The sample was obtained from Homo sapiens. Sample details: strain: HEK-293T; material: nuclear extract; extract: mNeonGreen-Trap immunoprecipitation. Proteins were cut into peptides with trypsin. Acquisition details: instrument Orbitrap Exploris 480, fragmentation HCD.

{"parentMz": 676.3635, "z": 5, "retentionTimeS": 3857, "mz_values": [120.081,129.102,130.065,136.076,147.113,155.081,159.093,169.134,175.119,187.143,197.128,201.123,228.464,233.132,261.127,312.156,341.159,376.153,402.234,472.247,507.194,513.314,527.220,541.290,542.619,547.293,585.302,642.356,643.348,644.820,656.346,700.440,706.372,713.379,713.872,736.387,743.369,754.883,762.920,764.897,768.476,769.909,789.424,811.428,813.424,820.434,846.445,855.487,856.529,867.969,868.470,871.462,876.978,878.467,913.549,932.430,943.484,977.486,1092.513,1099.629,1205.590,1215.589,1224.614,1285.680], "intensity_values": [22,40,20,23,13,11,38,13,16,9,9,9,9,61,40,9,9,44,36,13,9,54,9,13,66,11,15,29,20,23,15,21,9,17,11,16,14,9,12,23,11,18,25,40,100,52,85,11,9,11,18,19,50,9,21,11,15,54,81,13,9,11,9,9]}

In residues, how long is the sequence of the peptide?
Its length is 32 residues.

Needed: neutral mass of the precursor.
3376.781 Da [(m/z − 1.00728) × 5].

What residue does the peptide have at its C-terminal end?
K, lysine.

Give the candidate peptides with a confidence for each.
REAVEASKPKDVDLTLPGWGEWGGVGLKPSAK
Assignment confidence: 99%
Other possibilities: none

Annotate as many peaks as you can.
{"y1-H2O": 129.10, "y1": 147.11, "PG internal": 155.08, "Imm-W": 159.09, "y2-NH3": 201.12, "PGW internal": 341.16, "y4": 402.23, "PGWGE internal": 527.22, "y16+++": 542.62, "b15+++": 547.29, "b5": 585.30, "y13++": 643.35, "y7": 700.44, "b13++": 713.38, "y14++": 736.39, "b7": 743.37, "y15++": 764.90, "b14++": 769.91, "b15-H2O++": 811.43, "y16++": 813.42, "b15++": 820.43, "y9": 856.53, "b16-H2O++": 867.97, "b16-NH3++": 868.47, "b8": 871.46, "b16++": 876.98, "y10": 913.55, "y11": 1099.63, "b22-NH3++": 1224.61, "y13": 1285.68}